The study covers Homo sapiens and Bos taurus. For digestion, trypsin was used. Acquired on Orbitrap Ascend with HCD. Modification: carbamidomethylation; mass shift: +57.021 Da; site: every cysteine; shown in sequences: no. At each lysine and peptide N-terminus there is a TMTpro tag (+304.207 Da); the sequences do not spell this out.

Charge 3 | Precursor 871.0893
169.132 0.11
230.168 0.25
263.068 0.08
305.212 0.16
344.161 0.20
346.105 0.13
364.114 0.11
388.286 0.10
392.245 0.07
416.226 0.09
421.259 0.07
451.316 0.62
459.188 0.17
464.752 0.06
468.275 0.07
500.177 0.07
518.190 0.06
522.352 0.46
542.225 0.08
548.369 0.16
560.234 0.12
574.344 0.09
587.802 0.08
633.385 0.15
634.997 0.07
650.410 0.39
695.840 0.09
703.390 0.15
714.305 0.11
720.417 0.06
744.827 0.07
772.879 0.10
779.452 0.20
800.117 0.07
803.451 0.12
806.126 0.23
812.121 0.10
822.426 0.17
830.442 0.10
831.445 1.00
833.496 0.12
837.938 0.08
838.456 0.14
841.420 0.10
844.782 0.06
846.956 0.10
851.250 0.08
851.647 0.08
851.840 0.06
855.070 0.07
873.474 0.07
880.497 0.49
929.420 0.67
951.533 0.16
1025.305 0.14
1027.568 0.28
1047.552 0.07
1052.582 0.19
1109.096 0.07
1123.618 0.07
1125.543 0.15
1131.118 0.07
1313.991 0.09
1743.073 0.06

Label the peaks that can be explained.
[(263.068, "internal M[+15.9949]D"), (305.212, "tag ion"), (344.161, "internal PVM[+15.9949]"), (346.105, "internal M[+15.9949]DT-H2O"), (364.114, "internal M[+15.9949]DT"), (392.245, "b1+"), (451.316, "y1+"), (459.188, "internal PVM[+15.9949]D"), (522.352, "y2+"), (560.234, "internal PVM[+15.9949]DT"), (574.344, "b3-H3PO4+"), (633.385, "y3-NH3+"), (650.410, "y3+"), (703.390, "b4-H3PO4+"), (779.452, "y4+"), (831.445, "b5-H3PO4+"), (880.497, "y5+"), (929.420, "b5+"), (951.533, "y6+"), (1027.568, "b7-H3PO4+"), (1052.582, "y7+"), (1123.618, "y8+"), (1125.543, "b7+")]

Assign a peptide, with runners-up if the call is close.
- SLS[+79.9663]EQPVM[+15.9949]DTATATEQAK (prob. 95%)

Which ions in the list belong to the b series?
b1, b5 and b7.

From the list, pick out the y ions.
y1, y2, y3, y4, y5, y6, y7 and y8.

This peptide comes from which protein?
Negative elongation factor E (NELFE, P18615, Homo sapiens), residues 49 to 66.

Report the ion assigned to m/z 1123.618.
mz=1123.618; ion=y8+; description=the last 8 residues (ATATEQAK), charge 1+